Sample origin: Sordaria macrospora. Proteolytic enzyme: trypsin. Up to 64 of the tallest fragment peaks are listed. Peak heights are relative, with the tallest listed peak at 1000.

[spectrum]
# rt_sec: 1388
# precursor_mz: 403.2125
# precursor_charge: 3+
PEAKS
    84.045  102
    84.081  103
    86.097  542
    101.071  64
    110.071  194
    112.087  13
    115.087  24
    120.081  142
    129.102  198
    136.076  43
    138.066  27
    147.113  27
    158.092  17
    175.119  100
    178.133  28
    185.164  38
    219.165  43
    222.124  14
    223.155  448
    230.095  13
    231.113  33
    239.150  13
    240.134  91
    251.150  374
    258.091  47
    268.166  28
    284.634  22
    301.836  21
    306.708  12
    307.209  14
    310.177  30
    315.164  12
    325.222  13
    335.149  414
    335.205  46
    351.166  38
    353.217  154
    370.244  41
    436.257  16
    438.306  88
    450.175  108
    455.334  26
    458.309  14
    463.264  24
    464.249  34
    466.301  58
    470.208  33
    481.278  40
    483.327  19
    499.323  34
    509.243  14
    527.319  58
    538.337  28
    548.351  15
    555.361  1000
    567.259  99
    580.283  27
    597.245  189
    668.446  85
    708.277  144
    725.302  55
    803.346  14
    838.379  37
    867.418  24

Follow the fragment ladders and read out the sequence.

A neutral mass of 1206.616 Da follows from the precursor at m/z 403.2125 with charge 3+.

y series read C-terminus first; origin at water plus a proton (19.018):
y1 175.119: +156.101 = R
y2 335.149: +160.030 = C(+57.02)
y3 450.175: +115.026 = D
y4 597.245: +147.070 = F
y5 725.302: +128.057 = Q
y6 838.379: +113.077 = L/I
Remaining mass between the last y ion and MH+: 369.24 = an unread stretch

Start at 1.007 (a proton) and follow the b series from the N-terminus:
b(n) 370.244: +369.237 = an unread stretch
b(n) 483.327: +113.083 = L/I

These singly charged ions give only part of the sequence: <369.237>LQFDC[Carbamidomethyl]R. Mass does not tell L from I, so L stands for either.

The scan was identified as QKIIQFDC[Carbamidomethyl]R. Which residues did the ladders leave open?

QKI weighs 369.238, for the gap of 369.237.
Its calculated mass is 1206.618 Da, and the precursor gives 1206.616.

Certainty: 99%
Matched peaks: 86.097 immonium L/I, 335.149 y2, 597.245 y4, 353.217 b3-17, 708.277 y5-17, 120.081 b2-18^2+, 450.175 y3, 84.081 immonium K-17, 84.045 immonium Q-17, 175.119 y1, 240.134 b2-17, 101.071 a1, 466.301 b4-17, 725.302 y5, 370.244 b3, 838.379 y6, 455.334 a4, 483.327 b4, 158.092 y1-17, 112.087 immonium R-17, 239.150 b2-18